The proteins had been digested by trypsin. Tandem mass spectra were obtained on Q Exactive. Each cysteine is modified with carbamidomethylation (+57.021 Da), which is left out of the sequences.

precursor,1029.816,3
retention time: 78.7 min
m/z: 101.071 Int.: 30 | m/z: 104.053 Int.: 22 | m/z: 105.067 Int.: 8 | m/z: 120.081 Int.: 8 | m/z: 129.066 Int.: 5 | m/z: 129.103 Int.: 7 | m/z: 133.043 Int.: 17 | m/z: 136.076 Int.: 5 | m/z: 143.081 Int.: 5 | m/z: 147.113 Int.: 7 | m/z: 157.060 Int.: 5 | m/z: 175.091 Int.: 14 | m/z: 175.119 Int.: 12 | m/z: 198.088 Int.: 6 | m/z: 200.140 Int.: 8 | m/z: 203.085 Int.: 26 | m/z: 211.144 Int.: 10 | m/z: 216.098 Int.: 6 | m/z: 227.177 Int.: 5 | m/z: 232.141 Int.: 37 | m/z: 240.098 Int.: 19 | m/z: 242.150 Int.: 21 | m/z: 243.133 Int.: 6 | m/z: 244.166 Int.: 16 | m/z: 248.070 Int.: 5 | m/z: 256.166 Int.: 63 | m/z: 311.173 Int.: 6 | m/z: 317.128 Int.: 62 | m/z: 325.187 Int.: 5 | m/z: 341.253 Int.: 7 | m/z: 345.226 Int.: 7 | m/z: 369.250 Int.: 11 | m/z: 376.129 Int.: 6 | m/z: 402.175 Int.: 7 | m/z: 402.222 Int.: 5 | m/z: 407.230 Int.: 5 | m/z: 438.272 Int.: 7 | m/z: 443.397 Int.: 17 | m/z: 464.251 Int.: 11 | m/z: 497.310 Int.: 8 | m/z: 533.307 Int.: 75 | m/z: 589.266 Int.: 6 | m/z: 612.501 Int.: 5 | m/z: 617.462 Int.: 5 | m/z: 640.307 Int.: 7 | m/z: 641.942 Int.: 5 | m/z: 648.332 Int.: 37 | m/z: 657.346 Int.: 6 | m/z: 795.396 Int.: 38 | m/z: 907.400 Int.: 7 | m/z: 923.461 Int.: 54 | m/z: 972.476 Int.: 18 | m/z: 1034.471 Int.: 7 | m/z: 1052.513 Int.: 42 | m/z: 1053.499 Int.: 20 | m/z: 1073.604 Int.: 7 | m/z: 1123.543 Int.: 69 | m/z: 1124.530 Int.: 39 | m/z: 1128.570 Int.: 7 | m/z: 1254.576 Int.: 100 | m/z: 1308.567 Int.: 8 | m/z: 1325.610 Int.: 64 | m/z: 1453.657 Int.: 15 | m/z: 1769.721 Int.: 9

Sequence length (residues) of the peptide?
Residue count: 28.

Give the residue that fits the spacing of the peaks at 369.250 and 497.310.
Observed 128.060, residue mass 128.059, matched to glutamine (Q).

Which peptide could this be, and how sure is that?
AAILQCLSDISSCSQQAMAEQFDSTLGR (confidence 0.99)

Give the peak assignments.
y11: 1254.58
y5: 533.31
y10: 1123.54
y12: 1325.61
b3: 256.17
y8: 923.46
y9: 1052.51
y7: 795.40
y6: 648.33
y2: 232.14
Q immonium: 101.07
AM internal: 203.09
M immonium: 104.05
LQ internal: 242.15
b9: 972.48
C(cam) immonium: 133.04
y13: 1453.66
AM-CO internal: 175.09
y1: 175.12
b4: 369.25
F immonium: 120.08
b5: 497.31
y3: 345.23
b6-NH3: 640.31
a4: 341.25
b6: 657.35
CSQ internal: 376.13
SQ internal: 216.10
SQ-H2O internal: 198.09
b2: 143.08
SC internal: 248.07
IL internal: 227.18

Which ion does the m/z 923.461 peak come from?
The m/z 923.461 peak is y8, meaning the last 8 residues (QFDSTLGR), charge 1+.

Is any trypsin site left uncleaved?
No, none.

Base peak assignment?
The identity of the m/z 1254.576 peak is y11: the last 11 residues (MAEQFDSTLGR), charge 1+.

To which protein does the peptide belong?
Phosphoribosylformylglycinamidine synthase (TPHV1_270015, A0A0B7GUA7, Treponema phagedenis), residues 628 to 655; the same sequence is also encoded elsewhere (other genes: 1).